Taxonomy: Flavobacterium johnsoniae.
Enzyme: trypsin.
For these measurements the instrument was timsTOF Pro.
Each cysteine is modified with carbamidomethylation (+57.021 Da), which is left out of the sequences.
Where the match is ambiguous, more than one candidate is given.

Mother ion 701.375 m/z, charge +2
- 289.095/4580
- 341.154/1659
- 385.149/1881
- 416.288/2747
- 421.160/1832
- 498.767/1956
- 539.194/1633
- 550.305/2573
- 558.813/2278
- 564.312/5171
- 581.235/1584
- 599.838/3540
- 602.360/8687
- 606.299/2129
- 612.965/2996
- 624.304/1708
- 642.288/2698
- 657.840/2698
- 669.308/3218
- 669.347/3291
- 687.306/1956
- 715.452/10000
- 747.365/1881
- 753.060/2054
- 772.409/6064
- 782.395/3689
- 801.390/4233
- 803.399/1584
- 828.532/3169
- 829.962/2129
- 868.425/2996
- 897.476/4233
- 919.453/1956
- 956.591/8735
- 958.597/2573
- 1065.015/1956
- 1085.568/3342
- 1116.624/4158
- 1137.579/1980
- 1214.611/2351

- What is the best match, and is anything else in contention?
  EGVCQIIWGLVK, probability 90%

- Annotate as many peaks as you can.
  y4: 416.288
y5: 602.360
y6: 715.452
y7: 828.532
y8: 956.591
y9: 1116.624
y9++: 558.813
b6: 687.306
y9-NH3++: 550.305
y10-NH3++: 599.838
b6-H2O: 669.308
b7-H2O: 782.395
int CQ: 289.095
Probably mixed in: LLGFVKPNVTEYEVEAELAHEFIR (4+), giving y4 564.312, y6 772.409, y9 1085.568, y10 1214.611